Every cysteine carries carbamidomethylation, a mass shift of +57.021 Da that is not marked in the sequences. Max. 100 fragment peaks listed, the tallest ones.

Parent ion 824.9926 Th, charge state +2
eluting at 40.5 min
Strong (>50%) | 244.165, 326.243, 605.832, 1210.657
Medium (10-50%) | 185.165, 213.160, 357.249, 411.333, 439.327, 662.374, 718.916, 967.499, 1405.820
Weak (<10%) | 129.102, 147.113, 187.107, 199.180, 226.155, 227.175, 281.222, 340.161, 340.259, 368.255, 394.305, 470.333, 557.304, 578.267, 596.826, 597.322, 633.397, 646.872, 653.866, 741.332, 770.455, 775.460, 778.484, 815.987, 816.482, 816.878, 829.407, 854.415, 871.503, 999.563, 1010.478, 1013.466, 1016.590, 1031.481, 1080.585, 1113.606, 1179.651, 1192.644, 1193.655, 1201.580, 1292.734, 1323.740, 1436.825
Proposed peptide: VILLPNQTHYIIPK
Assignment confidence: 0.99
Other contenders: -
Modified residues: none; Molecular formula: C79H129N19O19; Share of listed intensity explained: 92%; Order taken from the database: none
Fragment assignments:
y1 147.113
y2 244.165
y3 357.249
y4 470.333
y5 633.397
y6 770.455
y7 871.503
y8 999.563
y9 1113.606
y9^2+ 557.304
y10 1210.657
y10^2+ 605.832
y11 1323.740
y11^2+ 662.374
y12 1436.825
y12^2+ 718.916
y13^2+ 775.460
b2 213.160
b3 326.243
b4 439.327
b7 778.484
b9 1016.590
b10 1179.651
b11 1292.734
b11^2+ 646.872
b12 1405.820
y1-H2O 129.102
y2-H2O 226.155
y10-H2O 1192.644
y10-H2O^2+ 596.826
y10-NH3^2+ 597.322
y11-NH3^2+ 653.866
a2 185.165
a4 411.333
precursor-H2O^2+ 815.987
precursor-NH3^2+ 816.482
int(IL-CO) 199.180
int(IL) 227.175
int(PNQ) 340.161
int(ILL) 340.259
int(PNQTH) 578.267
int(PNQTHY) 741.332

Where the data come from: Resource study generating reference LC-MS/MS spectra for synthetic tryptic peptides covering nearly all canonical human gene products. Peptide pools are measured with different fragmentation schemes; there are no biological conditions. Sample conditions: run type: standard. These are HCD spectra. The peptides are synthetic standards.